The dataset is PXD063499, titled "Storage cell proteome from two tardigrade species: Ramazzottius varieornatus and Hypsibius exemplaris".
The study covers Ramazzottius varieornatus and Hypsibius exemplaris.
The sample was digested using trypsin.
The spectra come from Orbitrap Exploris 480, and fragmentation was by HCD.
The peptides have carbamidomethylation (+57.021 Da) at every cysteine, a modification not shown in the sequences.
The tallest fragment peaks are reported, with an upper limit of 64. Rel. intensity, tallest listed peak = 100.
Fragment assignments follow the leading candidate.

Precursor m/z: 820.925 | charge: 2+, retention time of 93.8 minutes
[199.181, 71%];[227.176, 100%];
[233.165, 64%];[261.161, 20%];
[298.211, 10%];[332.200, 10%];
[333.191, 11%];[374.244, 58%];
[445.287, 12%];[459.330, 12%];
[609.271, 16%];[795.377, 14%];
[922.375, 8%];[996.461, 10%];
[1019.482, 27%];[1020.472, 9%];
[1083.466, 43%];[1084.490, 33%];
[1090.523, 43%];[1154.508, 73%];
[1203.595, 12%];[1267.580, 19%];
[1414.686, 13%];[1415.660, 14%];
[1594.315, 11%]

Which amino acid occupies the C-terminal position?
K (lysine).

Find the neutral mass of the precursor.
It is 1639.835 Da, since (m/z − 1.00728) × 2 gives that value.

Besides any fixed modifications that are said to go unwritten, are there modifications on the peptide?
Yes, list oxidation on M11.

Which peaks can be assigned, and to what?
333.19 (y2); 609.27 (y4); 795.38 (y6); 996.46 (y8); 1083.47 (y9); 1154.51 (y10); 1267.58 (y11); 1414.69 (y12); 227.18 (b2); 374.24 (b3); 1019.48 (y9-64); 1090.52 (y10-64); 1203.60 (y11-64); 199.18 (a2); 233.17 (internal LF-28); 261.16 (internal LF); 332.20 (internal FIA)

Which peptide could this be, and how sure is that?
* ILFIASSNSVM[Oxidation]EWK, probability 99%

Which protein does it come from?
Cytochrome c oxidase subunit 1 (cox1, A0A1C9ZQ78, Ramazzottius varieornatus), residues 479 to 492.

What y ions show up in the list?
y2, y4, y6, y8, y9, y10, y11 and y12.

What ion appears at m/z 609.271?
m/z 609.271 corresponds to y4, i.e. the last 4 residues (MEWK), charge 1+.